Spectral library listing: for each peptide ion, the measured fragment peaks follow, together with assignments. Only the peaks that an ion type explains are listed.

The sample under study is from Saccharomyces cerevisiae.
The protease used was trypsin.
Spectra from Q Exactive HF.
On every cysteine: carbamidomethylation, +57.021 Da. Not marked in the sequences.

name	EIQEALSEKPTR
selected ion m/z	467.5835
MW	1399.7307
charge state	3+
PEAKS
[101.0713,40.4] Q immonium
[175.1188,45.0] y1
[215.1389,82.0] a2
[225.1230,24.9] b2-H2O
[243.1339,14.0] b2
[311.1340,16.1] internal QEA-H2O
[329.1454,10.3] internal QEA
[353.1815,12.1] b3-H2O
[356.1913,20.0] y3-NH3
[359.1977,36.6] y6++
[373.2190,100.0] y3
[415.7397,11.8] y7++
[501.3134,69.8] y4
[570.8040,12.7] y10-H2O++
[630.3540,26.1] y5
[699.3769,8.6] y6-H2O
[700.3670,10.9] y6-NH3
[717.3885,96.8] y6
[830.4728,28.0] y7
[901.5106,28.0] y8
Probability: 0.99

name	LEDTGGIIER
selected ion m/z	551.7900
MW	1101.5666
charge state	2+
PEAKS
[84.0449,7.6] E-H2O immonium
[86.0970,100.0] L/I immonium
[102.0553,9.1] E immonium
[143.1179,5.0] internal GI-CO
[171.1128,6.9] internal GI
[175.1190,23.7] y1
[215.1391,33.2] a2
[228.1342,4.5] internal GGI
[243.1338,15.2] b2
[287.1345,3.8] y2-NH3
[304.1615,4.7] y2
[329.1816,2.3] internal TGGI
[331.1245,4.8] internal DTGG
[400.2182,3.7] y3-NH3
[417.2450,5.9] y3
[587.3495,3.9] y5
[644.3723,15.4] y6
[745.4200,18.0] y7
[842.4323,2.3] y8-H2O
[860.4484,17.3] y8
[989.4877,3.5] y9
Probability: 0.99

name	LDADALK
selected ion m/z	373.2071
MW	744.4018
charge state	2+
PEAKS
[84.0813,15.4] K-NH3 immonium
[86.0970,100.0] L/I immonium
[129.1023,21.1] y1-H2O
[147.1127,30.5] y1
[229.1184,2.7] b2
[242.1861,2.1] y2-H2O
[258.1087,7.2] internal ADA
[260.1967,12.4] y2
[302.0980,13.7] internal DAD
[331.2338,4.5] y3
[517.2989,1.9] y5
Probability: 0.95

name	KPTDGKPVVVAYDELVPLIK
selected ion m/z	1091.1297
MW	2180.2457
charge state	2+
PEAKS
[242.1859,4.6] y2-H2O
[260.1968,31.2] y2
[296.1968,14.4] internal PVV
[314.1348,8.2] internal PTD
[324.2280,17.3] internal PLI
[327.2021,3.9] b3
[350.1343,9.3] internal AYD
[358.1599,13.7] internal DEL
[371.1558,3.9] internal PTDG
[373.2799,11.5] y3
[395.2653,11.4] internal PVVV
[433.2438,5.8] internal VVAY
[442.2299,16.0] b4
[466.3019,5.9] internal PVVVA
[470.3336,100.0] y4
[479.1780,4.5] internal AYDE
[481.2420,5.4] b5-H2O
[499.2499,28.3] b5
[521.2226,3.3] internal YDEL
[569.4026,3.3] y5
[609.3337,10.9] b6-H2O
[627.3461,32.0] b6
[685.8661,5.4] b13++
[750.3908,3.3] b14++
[922.5295,10.7] b9
[1021.6086,9.6] b10
[1071.6038,14.0] y9-H2O
[1554.9023,4.9] y14
[1711.9128,5.5] b16
Probability: 0.99

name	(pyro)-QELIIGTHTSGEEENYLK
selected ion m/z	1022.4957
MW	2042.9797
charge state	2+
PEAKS
[147.1126,33.8] y1
[260.1973,31.4] y2
[326.1702,30.2] a3
[354.1652,91.9] b3
[439.2542,100.0] a4
[467.2498,98.1] b4
[537.3036,25.2] y4
[580.3323,21.1] b5
[1068.4817,21.1] y9
[1169.5283,74.1] y10
[1249.6052,15.6] b12
[1464.6648,56.4] y13
[1507.7035,26.8] b14
[1577.7452,20.0] y14
[1621.7297,71.5] b15
Probability: 0.99

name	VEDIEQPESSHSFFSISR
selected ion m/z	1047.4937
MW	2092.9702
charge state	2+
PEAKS
[175.1188,10.2] y1
[201.1233,53.4] a2
[229.1183,40.0] b2
[240.0980,8.8] internal EQ-H2O
[243.1340,7.4] internal IE
[245.0767,22.4] internal ED
[258.1082,6.3] internal EQ
[262.1505,4.9] y2
[340.1497,7.9] internal EDI-H2O
[344.1448,88.7] b3
[358.1600,16.8] internal EDI
[462.2668,6.3] y4
[746.3527,7.5] y13-NH3++
[756.4061,6.4] y6
[843.4343,23.2] y7
[980.4900,17.8] y8
[1067.5254,6.2] y9
[1154.5565,21.1] y10
[1362.6412,8.7] y12-H2O
[1380.6554,93.8] y12
[1381.6567,100.0] y12 iso1
[1491.6970,18.6] y13-NH3
Probability: 0.99